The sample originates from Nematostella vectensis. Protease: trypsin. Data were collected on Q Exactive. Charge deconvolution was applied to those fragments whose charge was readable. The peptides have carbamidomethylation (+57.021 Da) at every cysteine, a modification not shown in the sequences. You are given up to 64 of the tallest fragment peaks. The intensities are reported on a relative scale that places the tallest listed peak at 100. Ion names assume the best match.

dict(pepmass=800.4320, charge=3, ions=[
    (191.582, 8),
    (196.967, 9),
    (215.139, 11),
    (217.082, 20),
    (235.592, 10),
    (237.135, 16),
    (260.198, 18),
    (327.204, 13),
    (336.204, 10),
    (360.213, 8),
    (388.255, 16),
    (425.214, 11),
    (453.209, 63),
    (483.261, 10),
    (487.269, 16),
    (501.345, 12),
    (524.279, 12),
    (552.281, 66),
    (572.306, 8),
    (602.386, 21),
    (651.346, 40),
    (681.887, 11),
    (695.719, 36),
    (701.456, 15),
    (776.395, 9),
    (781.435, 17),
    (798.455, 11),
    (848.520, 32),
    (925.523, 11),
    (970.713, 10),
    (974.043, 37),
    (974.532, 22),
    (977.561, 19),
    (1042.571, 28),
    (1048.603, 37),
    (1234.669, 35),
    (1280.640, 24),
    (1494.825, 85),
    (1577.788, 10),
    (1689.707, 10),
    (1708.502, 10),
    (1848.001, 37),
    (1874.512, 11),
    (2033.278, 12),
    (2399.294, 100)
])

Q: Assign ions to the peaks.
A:
y2 +LK	260.198
y3 +Q	388.255
y4 +I	501.345
y5 +T	602.386
y6 +V	701.456
y7 +F	848.520
y8 +E	977.561
y9 +A	1048.603
y11 +DA	1234.669
y12(2+) +K	681.887
y17	1848.001
y18(2+) +V	974.043
y19(2+) +H	1042.571
b2 +SE	217.082
b4 +VH	453.209
b5 +V	552.281
b6 +V	651.346
b12	1280.640
b15(2+) +AAE	776.395
a4	425.214
a5	524.279
precursor	2399.294
int(TI)	215.139
int(VH)	237.135
int(PTK)	327.204
int(VHV)	336.204

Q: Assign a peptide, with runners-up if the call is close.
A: SEVHVVSTPTKDAAEFVTIQLK
Conf.: secure
Competing matches: nothing close